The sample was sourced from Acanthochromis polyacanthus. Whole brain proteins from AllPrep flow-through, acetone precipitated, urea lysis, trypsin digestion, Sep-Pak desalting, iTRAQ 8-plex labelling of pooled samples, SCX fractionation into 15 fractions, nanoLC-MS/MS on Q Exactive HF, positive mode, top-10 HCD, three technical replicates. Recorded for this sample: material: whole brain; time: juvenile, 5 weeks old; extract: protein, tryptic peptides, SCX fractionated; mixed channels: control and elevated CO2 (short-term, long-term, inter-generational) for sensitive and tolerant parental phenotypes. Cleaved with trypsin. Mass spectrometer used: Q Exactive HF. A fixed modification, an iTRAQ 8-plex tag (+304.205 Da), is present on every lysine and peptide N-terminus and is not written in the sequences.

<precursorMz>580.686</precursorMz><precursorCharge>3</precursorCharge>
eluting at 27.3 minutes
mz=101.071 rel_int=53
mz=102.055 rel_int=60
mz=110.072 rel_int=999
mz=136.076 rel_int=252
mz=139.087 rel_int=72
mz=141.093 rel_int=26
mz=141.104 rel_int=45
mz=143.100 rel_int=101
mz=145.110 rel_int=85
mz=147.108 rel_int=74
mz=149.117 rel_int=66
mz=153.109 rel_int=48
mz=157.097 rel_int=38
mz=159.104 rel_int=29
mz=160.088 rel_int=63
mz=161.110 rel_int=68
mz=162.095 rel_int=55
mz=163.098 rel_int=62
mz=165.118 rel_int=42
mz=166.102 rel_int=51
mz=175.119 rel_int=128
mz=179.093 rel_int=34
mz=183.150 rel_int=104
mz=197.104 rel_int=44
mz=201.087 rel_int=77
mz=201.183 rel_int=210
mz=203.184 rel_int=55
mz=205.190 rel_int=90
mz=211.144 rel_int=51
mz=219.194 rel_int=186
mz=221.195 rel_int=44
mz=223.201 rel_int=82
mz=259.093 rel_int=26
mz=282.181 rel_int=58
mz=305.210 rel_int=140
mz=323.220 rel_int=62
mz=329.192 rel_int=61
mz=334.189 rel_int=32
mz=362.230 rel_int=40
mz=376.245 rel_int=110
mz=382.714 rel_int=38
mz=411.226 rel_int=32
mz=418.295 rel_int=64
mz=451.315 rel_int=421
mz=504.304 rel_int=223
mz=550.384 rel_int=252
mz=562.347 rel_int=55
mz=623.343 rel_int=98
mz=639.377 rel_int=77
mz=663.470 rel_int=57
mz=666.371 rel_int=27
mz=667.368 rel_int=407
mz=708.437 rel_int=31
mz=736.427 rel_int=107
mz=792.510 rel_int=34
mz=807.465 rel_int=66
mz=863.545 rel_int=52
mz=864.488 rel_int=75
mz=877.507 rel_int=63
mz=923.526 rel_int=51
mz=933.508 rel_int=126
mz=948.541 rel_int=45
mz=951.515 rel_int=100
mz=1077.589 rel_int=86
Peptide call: AQYPIAELVK - 0.99
Modifications: only the fixed ones; Elemental formula: C67[13C]14H134N18[15N]2O21; Calculated mass: 1739.0443 Da; Matched intensity: 37%; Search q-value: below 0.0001; Protein: NAD(P) transhydrogenase, mitochondrial (A0A3Q1H1D4); Protein positions: 941-950; Neutral mass: 1739.036 Da; Order not shown by the fragments: P4-I5
Peak annotations: 101.071: immonium Q; 102.055: immonium E; 136.076: immonium Y; 282.181: internal PIA; 305.210: intact tag; 376.245: b1; 451.315: y1; 504.304: b2; 550.384: y2; 639.377: a3; 663.470: y3; 667.368: b3; 792.510: y4; 863.545: y5; 877.507: b5; 948.541: b6; 1077.589: b7